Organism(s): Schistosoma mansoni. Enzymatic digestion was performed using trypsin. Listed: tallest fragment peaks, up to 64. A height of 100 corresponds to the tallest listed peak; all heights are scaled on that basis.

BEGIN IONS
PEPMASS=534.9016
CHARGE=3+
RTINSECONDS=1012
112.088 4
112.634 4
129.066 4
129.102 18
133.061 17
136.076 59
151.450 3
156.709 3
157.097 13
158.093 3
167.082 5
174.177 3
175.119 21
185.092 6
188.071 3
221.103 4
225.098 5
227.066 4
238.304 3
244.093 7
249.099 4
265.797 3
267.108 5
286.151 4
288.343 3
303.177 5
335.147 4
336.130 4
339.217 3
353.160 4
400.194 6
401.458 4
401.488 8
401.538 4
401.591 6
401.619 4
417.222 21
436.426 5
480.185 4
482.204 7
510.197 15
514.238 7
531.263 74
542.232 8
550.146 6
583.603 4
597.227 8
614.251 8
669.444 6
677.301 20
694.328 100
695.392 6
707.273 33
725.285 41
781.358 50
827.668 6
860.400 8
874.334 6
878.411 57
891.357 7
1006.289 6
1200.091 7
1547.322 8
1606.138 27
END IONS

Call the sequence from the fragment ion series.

In neutral form, the 3+ precursor at m/z 534.9016 has a mass of 1601.683 Da.

y series read C-terminus first; origin at water plus a proton (19.018):
y1 175.119: +156.101 = R
y2 303.177: +128.058 = Q
y3 417.222: +114.045 = N
y4 531.263: +114.041 = N
y5 694.328: +163.065 = Y
y6 781.358: +87.030 = S
y7 878.411: +97.053 = P
From the end of the y ladder to the whole peptide (MH+): 724.28 = an open gap

b series read N-terminus first; origin at a proton (1.007):
b2 244.093: +243.086 = possibly D + Q, or E + N, or G + W (order not shown)
b4 510.197: +266.104 = possibly E + H (order not shown)
b5 597.227: +87.030 = S
b6 725.285: +128.058 = Q

Together the steps give [243.086 Da][266.104 Da]SQPSYNNQR, with each open stretch written as its mass.

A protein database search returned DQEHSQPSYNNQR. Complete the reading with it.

243.086 = DQ (calculated 243.086)
266.104 = EH (calculated 266.102)
Calculated mass 1601.682 Da; observed 1601.683 Da.

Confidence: firm, 99%
Fragment matches:
175.12: y1
303.18: y2
417.22: y3
531.26: y4
694.33: y5
781.36: y6
878.41: y7
244.09: b2
510.20: b4
597.23: b5
725.29: b6
158.09: y1-NH3
286.15: y2-NH3
400.19: y3-NH3
514.24: y4-NH3
677.30: y5-NH3
860.40: y7-H2O
227.07: b2-NH3
707.27: b6-H2O
891.36: b8-H2O
157.10: internal PS-CO
167.08: internal PS-H2O
185.09: internal PS
225.10: internal HS
249.10: internal EH-H2O
267.11: internal EH
335.15: internal HSQ-H2O
353.16: internal HSQ
112.09: imm. R-NH3
136.08: imm. Y